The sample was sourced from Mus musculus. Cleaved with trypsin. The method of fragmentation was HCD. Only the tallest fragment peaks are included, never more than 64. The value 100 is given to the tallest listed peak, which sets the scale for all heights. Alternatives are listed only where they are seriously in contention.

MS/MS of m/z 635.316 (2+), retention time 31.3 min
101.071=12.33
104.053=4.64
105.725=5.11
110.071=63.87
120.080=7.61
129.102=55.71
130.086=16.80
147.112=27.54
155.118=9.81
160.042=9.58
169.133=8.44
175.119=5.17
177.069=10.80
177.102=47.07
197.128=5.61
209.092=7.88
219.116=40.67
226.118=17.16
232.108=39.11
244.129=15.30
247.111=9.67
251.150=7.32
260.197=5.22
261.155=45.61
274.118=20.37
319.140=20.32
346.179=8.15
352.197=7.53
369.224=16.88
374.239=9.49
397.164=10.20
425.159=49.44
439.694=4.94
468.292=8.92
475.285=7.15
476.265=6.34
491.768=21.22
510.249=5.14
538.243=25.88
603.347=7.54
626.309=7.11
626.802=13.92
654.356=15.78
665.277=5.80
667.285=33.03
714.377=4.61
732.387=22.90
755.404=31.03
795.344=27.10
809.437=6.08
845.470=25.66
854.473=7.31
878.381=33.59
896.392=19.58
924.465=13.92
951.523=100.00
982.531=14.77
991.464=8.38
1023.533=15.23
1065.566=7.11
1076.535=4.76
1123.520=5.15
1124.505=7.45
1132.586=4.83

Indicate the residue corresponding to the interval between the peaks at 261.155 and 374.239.
The gap comes to 113.084. The residue that fits is leucine or isoleucine (L/I), residue mass 113.084.

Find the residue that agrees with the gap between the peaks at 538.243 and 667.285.
Measured gap 129.042 versus residue mass 129.043: a match to glutamate (E).

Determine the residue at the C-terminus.
K = lysine.

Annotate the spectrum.
147.112 y1 +K, 261.155 y2 +N, 374.239 y3 +L, 475.285 y4 +T, 603.347 y5 +Q, 732.387 y6 +E, 845.470 y7 +L, 982.531 y8 +H, 491.768 y8^2, 160.042 b1 +(fo)-M, 425.159 b3 +QH, 538.243 b4 +L, 667.285 b5 +E, 795.344 b6 +Q, 896.392 b7 +T, 1123.520 b9 +LN, 129.102 y1-H2O, 130.086 y1-NH3, 244.129 y2-NH3, 714.377 y6-H2O, 878.381 b7-H2O, 439.694 b7-H2O^2, 991.464 b8-H2O, 397.164 a3, 510.249 a4, 626.309 prec-H2O^2, 626.802 prec-NH3^2, 251.150 internal HL, 101.071 imm. Q, 104.053 imm. M, 110.071 imm. H

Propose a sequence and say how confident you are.
(fo)-MQHLEQTLNK
Match confidence: 90%
Close rivals: -

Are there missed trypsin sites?
The peptide contains none.